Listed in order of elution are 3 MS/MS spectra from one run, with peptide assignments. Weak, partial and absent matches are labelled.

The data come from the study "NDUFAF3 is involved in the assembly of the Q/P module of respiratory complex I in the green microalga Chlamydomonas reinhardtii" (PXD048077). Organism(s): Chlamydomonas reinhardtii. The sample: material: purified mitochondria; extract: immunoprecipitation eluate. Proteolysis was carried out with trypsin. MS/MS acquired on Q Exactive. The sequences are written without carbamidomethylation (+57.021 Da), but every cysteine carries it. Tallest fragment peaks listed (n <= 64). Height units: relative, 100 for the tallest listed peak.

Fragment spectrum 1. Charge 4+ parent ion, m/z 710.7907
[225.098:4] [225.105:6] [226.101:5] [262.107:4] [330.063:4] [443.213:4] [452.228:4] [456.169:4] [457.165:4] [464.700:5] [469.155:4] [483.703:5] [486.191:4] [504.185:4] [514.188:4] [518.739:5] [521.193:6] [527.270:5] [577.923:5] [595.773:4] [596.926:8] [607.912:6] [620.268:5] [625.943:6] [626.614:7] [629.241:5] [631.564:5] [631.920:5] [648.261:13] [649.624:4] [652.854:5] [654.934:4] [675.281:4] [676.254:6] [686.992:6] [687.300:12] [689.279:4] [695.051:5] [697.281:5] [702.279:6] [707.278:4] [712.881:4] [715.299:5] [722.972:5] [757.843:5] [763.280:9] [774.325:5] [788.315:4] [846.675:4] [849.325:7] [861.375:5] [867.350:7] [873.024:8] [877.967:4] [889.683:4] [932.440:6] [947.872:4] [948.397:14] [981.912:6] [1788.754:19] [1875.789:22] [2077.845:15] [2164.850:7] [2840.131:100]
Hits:
1) SHACGYSNSSGCGRPQNASSSCQSHR with an M+1 precursor (50%)
2) SHACGYSN[Deamidated]SSGCGRPQNASSSCQSHR (40%)
The 1 Da shift has two readings: isotope or deamidation.
Neutral mass: 2839.134 Da (M+1 peak)
What each peak is (best match): y4 (527.270) | y5 +C (687.300) | y6 +S (774.325) | y7 +S (861.375) | y8 +S (948.397) | y13^2 (757.843) | y15^3 +CG (577.923) | y16 +G (1788.754) | y16^3 (596.926) | y17 +S (1875.789) | y17^3 (625.943) | y18^2 +S (981.912) | y18^3 (654.934) | b2 +SH (225.098) | b4 +AC (456.169) | b6 +GY (676.254) | b7 +S (763.280) | b20^3 (689.279) | a6 (648.261)

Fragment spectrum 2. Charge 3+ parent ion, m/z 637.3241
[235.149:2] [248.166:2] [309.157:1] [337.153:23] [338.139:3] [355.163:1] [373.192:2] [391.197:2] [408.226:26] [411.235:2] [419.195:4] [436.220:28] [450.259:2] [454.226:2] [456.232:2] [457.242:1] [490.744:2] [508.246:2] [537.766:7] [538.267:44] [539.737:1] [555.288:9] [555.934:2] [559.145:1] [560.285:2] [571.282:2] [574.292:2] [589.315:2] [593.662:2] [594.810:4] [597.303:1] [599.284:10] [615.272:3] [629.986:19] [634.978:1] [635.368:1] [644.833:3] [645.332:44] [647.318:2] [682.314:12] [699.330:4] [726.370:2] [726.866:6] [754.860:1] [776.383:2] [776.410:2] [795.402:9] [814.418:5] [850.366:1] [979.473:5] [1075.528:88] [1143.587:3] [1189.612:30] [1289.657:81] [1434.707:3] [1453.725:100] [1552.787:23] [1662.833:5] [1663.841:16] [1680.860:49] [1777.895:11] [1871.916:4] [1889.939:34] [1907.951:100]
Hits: no confident match
Neutral mass: 1908.950 Da

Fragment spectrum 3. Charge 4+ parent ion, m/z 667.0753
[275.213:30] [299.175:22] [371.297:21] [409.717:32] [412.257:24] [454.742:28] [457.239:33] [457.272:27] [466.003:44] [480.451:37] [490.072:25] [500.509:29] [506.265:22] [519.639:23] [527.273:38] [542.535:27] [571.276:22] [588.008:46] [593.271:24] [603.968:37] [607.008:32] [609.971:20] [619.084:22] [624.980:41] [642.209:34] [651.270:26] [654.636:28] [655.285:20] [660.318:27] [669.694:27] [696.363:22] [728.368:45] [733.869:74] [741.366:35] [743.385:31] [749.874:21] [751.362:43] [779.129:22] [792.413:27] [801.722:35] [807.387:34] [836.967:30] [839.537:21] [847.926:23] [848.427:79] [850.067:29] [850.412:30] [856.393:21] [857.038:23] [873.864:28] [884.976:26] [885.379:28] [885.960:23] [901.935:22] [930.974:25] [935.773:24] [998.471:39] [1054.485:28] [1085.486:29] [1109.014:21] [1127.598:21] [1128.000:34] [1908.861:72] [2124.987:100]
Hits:
1) VQALEEAN[Deamidated]N[Deamidated]DLENKIQDWYDKK (40%)
2) VQALEEAN[Deamidated]NDLENKIQDWYDKK with an M+1 precursor (20%)
3) VQALEEANN[Deamidated]DLENKIQDWYDKK with an M+1 precursor (15%)
The 1 Da shift has two readings: isotope or deamidation.
Neutral mass: 2664.272 Da
What each peak is (best match): y2 +KK (275.213) | y11^2 (733.869) | y12^3 +L (527.273) | y13^2 +D (847.926) | y14^3 +N[Deamidated] (603.968) | y16^2 +AN[Deamidated] (998.471) | y17 +E (2124.987) | b3 +VQA (299.175) | b4 +L (412.257) | b7 +EEA (741.366) | b8 +N[Deamidated] (856.393) | y17-17^2 (1054.485) | b17-18 (1908.861) | WYDK internal (593.271)